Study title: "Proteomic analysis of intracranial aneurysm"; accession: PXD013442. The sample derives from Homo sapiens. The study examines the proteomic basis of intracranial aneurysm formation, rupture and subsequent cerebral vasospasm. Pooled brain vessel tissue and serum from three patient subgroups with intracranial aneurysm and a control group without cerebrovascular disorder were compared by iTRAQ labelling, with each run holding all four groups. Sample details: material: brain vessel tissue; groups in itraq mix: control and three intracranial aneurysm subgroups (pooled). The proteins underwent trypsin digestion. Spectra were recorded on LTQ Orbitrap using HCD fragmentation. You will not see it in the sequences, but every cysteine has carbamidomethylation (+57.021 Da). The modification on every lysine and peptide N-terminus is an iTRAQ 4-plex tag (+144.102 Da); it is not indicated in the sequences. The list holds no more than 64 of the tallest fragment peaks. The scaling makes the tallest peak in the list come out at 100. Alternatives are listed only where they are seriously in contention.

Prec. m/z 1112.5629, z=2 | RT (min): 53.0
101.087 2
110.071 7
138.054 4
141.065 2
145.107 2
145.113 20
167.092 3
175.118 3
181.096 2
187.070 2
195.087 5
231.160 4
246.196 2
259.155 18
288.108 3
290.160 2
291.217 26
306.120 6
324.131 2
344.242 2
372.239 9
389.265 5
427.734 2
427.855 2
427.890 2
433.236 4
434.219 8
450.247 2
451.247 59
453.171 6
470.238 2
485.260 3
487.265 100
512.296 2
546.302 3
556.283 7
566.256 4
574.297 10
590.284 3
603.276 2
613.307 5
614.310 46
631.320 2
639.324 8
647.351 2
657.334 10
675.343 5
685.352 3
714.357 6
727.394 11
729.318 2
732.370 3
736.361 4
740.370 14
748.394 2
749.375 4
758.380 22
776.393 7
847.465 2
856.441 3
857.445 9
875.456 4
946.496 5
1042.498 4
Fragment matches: 291.217 y(1) +K | 451.247 y(2) +C | 614.310 y(3) +Y | 727.394 y(4) +I | 856.441 y(5) +E | 1042.498 y(7) +GE | 590.284 y(8)++ +H | 259.155 b(1) +N | 372.239 b(2) +L | 487.265 b(3) +D | 574.297 b(4) +S | 675.343 b(5) +T | 776.393 b(6) +T | 875.456 b(7) +V | 946.496 b(8) +A | 749.375 b(13)++ | 433.236 y(2)-H2O | 434.219 y(2)-NH3 | 470.238 b(3)-NH3 | 556.283 b(4)-H2O | 657.334 b(5)-H2O | 758.380 b(6)-H2O | 857.445 b(7)-H2O | 740.370 b(13)-H2O++ | 231.160 a(1) | 344.242 a(2) | 546.302 a(4) | 647.351 a(5) | 748.394 a(6) | 847.465 a(7) | 167.092 internal-HG-CO | 187.070 internal-GE | 195.087 internal-HG | 306.120 internal-HGE-H2O | 324.131 internal-HGE | 453.171 internal-HGEE | 110.071 immonium H
Likeliest peptide: NLDSTTVAVHGEEIYCK
Conf.: 0.99
Modified residues: only the fixed ones; Formula: C90[13C]6H154N24[15N]2O32S; Theoretical neutral mass: 2223.1085 Da; Matched intensity: 81%; Backbone bonds with an ion: 15 of 16; Observed mass: 2223.111 Da